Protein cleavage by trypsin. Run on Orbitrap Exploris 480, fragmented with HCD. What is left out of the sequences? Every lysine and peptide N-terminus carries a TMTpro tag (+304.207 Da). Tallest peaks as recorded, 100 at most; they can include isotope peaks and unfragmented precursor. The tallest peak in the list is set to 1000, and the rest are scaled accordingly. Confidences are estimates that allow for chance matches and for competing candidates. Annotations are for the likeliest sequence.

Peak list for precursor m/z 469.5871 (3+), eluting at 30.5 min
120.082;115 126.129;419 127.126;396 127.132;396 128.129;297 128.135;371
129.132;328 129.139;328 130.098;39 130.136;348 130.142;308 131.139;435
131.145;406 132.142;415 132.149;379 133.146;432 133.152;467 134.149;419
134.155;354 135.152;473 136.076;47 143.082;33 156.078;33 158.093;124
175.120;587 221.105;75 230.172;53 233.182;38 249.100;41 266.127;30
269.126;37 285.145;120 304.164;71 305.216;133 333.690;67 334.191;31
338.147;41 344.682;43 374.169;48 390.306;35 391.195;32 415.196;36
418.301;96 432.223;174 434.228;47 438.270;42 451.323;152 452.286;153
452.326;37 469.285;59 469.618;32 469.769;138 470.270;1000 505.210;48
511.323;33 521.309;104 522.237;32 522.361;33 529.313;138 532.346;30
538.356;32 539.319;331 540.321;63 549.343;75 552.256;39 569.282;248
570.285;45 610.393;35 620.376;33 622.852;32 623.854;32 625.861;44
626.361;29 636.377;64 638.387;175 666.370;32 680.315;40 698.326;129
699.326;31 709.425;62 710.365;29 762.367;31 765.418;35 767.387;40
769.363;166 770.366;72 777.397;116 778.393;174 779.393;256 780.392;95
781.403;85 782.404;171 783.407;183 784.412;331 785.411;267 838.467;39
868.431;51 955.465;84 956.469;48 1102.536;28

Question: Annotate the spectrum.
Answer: 175.120 y1, 304.164 y2, 432.223 y3, 569.282 y4, 285.145 y4++, 698.326 y5, 769.363 y6, 868.431 y7, 955.465 y8, 452.286 b1, 539.319 b2, 638.387 b3, 709.425 b4, 838.467 b5, 158.093 y1-NH3, 415.196 y3-NH3, 552.256 y4-NH3, 680.315 y5-H2O, 521.309 b2-H2O, 620.376 b3-H2O, 511.323 a2, 610.393 a3, 266.127 int HQ, 338.147 int AEH, 120.082 immonium F, 305.216 cleaved tag, 126.129 reporter, 127.126 reporter, 127.132 reporter, 128.129 reporter, 128.135 reporter, 129.132 reporter, 129.139 reporter, 130.136 reporter, 130.142 reporter, 131.139 reporter, 131.145 reporter, 132.142 reporter, 132.149 reporter, 133.146 reporter, 133.152 reporter, 134.149 reporter, 134.155 reporter, 135.152 reporter, 540.321 b2 isotope, 570.285 y4 isotope, 699.326 y5 isotope, 770.366 y6 isotope, 956.469 y8 isotope

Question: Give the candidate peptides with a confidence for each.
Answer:
#1 FSVAEHQER, probability 0.99

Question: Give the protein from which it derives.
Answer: Transcription initiation factor TFIID subunit 1 (Taf1, Q80UV9), residues 1074 to 1082.

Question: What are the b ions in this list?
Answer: b1, b2, b3, b4 and b5.